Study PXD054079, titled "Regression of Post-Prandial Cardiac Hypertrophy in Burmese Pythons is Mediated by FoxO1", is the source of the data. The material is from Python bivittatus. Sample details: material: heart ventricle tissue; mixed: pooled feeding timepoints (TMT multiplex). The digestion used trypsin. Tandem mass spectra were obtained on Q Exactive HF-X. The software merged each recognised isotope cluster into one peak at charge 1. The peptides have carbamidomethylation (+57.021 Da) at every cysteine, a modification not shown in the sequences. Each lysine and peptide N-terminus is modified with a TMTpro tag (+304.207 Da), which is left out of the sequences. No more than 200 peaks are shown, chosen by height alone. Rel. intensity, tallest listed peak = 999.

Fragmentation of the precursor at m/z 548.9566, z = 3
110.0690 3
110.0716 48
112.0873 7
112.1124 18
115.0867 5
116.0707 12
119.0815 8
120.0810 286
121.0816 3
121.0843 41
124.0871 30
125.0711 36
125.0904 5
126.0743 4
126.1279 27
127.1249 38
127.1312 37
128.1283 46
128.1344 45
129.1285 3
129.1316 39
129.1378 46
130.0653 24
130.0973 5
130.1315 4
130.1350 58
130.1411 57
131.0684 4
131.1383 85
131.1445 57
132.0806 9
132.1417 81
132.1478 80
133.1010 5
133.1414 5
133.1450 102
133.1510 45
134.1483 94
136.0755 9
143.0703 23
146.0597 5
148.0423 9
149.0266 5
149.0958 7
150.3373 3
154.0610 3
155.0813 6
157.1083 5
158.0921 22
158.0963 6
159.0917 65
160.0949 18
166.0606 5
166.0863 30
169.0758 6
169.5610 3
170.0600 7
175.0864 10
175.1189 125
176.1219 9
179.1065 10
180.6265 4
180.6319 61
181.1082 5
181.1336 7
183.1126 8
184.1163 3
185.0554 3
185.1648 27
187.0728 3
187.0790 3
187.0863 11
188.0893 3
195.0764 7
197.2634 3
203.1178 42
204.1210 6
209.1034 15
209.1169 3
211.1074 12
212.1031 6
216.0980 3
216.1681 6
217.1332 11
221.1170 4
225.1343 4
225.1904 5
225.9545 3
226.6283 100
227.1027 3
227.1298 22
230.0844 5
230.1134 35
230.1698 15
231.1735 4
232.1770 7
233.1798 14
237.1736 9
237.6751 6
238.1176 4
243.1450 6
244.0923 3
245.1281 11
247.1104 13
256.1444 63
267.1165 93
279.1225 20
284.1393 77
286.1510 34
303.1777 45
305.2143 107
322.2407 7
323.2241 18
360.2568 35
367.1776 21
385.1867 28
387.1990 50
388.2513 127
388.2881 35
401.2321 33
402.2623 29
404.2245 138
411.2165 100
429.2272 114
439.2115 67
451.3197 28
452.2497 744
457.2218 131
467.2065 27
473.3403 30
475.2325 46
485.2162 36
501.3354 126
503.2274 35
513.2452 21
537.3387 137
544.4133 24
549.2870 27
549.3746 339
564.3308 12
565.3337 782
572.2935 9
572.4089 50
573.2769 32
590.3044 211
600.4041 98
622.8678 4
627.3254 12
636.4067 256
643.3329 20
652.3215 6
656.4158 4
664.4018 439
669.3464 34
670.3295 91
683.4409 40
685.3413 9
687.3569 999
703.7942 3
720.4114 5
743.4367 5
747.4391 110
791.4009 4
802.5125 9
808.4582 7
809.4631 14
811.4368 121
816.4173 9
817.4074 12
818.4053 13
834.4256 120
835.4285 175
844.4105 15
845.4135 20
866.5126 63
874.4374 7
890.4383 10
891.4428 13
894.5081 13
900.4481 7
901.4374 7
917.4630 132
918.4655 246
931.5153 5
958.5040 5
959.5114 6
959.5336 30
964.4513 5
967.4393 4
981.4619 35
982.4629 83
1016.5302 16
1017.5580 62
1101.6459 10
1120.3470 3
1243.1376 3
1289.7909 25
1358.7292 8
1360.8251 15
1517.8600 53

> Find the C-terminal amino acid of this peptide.
R, arginine.

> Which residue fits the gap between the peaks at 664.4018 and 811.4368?
Measured gap 147.0350 versus residue mass 147.0354: a match to methionine (M) with oxidation.

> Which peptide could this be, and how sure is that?
M[Oxidation]LVM[Oxidation]FPWTQR
Confidence: very high

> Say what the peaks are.
y5 at 687.3569, b2 at 565.3337, b1 at 452.2497, b3 at 664.4018, Imm-F at 120.0810, a3 at 636.4067, y4 at 590.3044, y3 at 404.2245, a2 at 537.3387, y7-CH4SO at 917.4630, b2-CH4SO at 501.3354, y1 at 175.1189, b4 at 811.4368, y6 at 834.4256, b4-CH4SO at 747.4391, intact tag at 305.2143, reporter ion at 133.1450, b3-CH4SO at 600.4041, reporter ion at 134.1483, y5-NH3 at 670.3295, reporter ion at 131.1383, reporter ion at 132.1417, reporter ion at 132.1478, int PW at 284.1393, Imm-W at 159.0917, int PW-CO at 256.1444, reporter ion at 130.1350, reporter ion at 130.1411, reporter ion at 131.1445, y3-NH3 at 387.1990, reporter ion at 129.1378, reporter ion at 128.1283, reporter ion at 133.1510, reporter ion at 128.1344, y2 at 303.1777, Imm-F M+1 at 121.0843, reporter ion at 129.1316, reporter ion at 127.1249, reporter ion at 127.1312, int TQ at 230.1134, y7 at 981.4619, y2-NH3 at 286.1510, y5-H2O at 669.3464, y4-NH3 at 573.2769, int PWT at 385.1867, reporter ion at 126.1279, y1-NH3 at 158.0921, int PWT-H2O at 367.1776, int PWTQ at 513.2452, Imm-W M+1 at 160.0949, y8-CH4SO at 1016.5302, int VM[Oxidation] at 247.1104, b5-CH4SO at 894.5081, int FP at 245.1281, int FP-CO at 217.1332, y1 M+1 at 176.1219, y6-H2O at 816.4173, y4-H2O at 572.2935, Imm-R-NH3 at 112.0873, b5 M+1 at 959.5114, int TQ-H2O at 212.1031, reporter ion at 133.1414, b5 at 958.5040, y1-H2O at 157.1083, reporter ion at 130.1315, reporter ion at 129.1285

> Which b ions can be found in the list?
b1, b2, b3, b4 and b5.

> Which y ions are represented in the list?
y1, y2, y3, y4, y5, y6 and y7.